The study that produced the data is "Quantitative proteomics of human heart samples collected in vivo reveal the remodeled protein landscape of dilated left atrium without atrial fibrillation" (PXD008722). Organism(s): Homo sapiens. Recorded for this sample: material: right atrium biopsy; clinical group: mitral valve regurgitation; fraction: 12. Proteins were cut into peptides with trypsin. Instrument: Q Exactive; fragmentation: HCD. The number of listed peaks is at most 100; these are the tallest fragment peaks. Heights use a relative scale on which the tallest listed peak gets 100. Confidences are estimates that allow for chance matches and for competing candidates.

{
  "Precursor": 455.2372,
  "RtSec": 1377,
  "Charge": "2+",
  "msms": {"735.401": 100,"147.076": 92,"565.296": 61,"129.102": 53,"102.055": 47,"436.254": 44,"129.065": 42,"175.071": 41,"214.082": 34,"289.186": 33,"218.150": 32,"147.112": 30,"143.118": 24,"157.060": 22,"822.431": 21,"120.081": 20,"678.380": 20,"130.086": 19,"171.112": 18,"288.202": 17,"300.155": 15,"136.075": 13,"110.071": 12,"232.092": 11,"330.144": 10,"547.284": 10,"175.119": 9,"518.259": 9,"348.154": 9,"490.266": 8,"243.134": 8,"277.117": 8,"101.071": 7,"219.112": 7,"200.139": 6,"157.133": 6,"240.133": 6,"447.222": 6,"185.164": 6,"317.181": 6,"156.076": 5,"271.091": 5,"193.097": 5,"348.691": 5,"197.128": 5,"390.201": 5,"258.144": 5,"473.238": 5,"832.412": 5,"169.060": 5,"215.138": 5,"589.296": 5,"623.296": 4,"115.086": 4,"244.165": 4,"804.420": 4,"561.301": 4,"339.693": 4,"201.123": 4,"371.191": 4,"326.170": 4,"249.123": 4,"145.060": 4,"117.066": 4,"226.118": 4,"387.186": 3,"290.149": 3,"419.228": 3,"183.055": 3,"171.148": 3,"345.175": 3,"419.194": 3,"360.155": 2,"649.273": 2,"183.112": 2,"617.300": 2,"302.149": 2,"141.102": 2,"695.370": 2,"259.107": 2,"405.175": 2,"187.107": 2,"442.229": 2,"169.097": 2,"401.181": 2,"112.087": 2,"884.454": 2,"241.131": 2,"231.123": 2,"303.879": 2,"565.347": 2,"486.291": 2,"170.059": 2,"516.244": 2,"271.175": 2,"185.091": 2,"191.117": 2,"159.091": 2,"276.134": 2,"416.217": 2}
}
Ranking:
- SSGLEFAAK | 99%
Formula: C40H64N10O14 | Calculated mass: 908.4603 Da | Cleavages seen: 8 of 8 | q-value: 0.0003 | Species: Homo sapiens
Peak identities: 102.06 immonium E, 117.07 internal-SG-CO, 120.08 immonium F, 129.10 y1-H2O, 130.09 y1-NH3, 143.12 internal-GL-CO, 145.06 internal-SG, 147.08 a2, 147.11 y1, 157.06 b2-H2O, 171.11 internal-GL, 175.07 b2, 191.12 internal-FA-CO, 200.14 y2-H2O, 201.12 y2-NH3, 214.08 b3-H2O, 215.14 internal-LE-CO, 218.15 y2, 219.11 internal-FA, 232.09 b3, 240.13 internal-SGL-H2O, 243.13 internal-LE, 249.12 internal-EF-CO, 258.14 internal-SGL, 259.11 internal-EF-H2O, 271.18 y3-H2O, 277.12 internal-EF, 289.19 y3, 290.15 internal-FAA, 300.16 internal-GLE, 317.18 a4, 330.14 internal-EFA-H2O, 339.69 y6++, 345.18 b4, 348.15 internal-EFA, 387.19 internal-SGLE, 390.20 internal-LEF, 419.19 internal-EFAA, 419.23 y4-NH3, 436.25 y4, 447.22 internal-GLEF, 547.28 y5-H2O, 565.30 y5, 678.38 y6, 735.40 y7, 804.42 y8-H2O, 822.43 y8